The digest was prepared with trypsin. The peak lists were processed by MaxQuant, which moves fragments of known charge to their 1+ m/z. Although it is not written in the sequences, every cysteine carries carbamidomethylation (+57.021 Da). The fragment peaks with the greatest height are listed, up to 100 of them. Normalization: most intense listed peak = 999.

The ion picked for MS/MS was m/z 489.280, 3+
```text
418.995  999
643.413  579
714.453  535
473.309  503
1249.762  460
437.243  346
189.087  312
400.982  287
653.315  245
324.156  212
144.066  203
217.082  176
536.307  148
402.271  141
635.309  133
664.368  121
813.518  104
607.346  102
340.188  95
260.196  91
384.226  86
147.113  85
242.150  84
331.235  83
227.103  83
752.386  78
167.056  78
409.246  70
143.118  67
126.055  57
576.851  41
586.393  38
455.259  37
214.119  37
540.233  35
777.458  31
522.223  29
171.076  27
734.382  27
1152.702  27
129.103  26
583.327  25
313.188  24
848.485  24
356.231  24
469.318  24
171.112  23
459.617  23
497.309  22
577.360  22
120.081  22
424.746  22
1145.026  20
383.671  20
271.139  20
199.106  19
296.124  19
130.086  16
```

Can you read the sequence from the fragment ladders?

Precursor m/z 489.280, charge 3+, neutral mass 1464.818 Da.

With water plus a proton (19.018) as the starting point, the y ladder from the C-terminus reads:
y1 147.113: +128.095 = K
y2 260.196: +113.083 = L/I
y3 331.235: +71.039 = A
y4 402.271: +71.036 = A
y5 473.309: +71.038 = A
y6 586.393: +113.084 = L/I
y7 643.413: +57.020 = G
y8 714.453: +71.040 = A
y9 813.518: +99.065 = V
y 1152.702: +339.184 = a gap, not read here
y 1249.762: +97.060 = P
Last y -> MH+ (whole peptide): 216.06 = a gap that may be D + T, or E + S (this step gives no order)

b ladder from the N-terminus, baseline proton = 1.007:
b2 217.082: +216.075 = a gap that may be D + T, or E + S (this step gives no order)
b 540.233: +323.151 = a gap that may be H + W (this step gives no order)
b 653.315: +113.082 = L/I
b 752.386: +99.071 = V

Between the cleavages of b 540.233 and y 1152.702, by the precursor mass: 226.10 = a gap that may be E + P (this step gives no order)

Sequence with mass gaps: (216.075 Da)P(226.10 Da)LVAGLAAALK. Read L as L or I.

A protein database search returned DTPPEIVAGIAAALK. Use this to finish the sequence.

The gap of 216.075 is DT, calculated 216.075.
The gap of 226.10 is PE, calculated 226.095.
Whole peptide: calculated 1464.819 Da, measured 1464.818.

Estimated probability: 99%
Assigned peaks: y7 = 643.413, y8 = 714.453, y5 = 473.309, y13 = 1249.762, int(PPEI) = 437.243, a2 = 189.087, b6 = 653.315, int(PPE) = 324.156, b2 = 217.082, int(PPEIV) = 536.307, y4 = 402.271, b6-18 = 635.309, y9 = 813.518, int(PPEIVA) = 607.346, int(PEI) = 340.188, y2 = 260.196, y1 = 147.113, int(AGI) = 242.150, y3 = 331.235, int(PE) = 227.103, b7 = 752.386, int(VA-28) = 143.118, y12(2+) = 576.851, y6 = 586.393, int(AAA) = 214.119, b5 = 540.233, b5-18 = 522.223, b7-18 = 734.382, y12 = 1152.702, y1-18 = 129.103, int(AGIA) = 313.188, int(VA) = 171.112, int(TP) = 199.106, b3-18 = 296.124, y1-17 = 130.086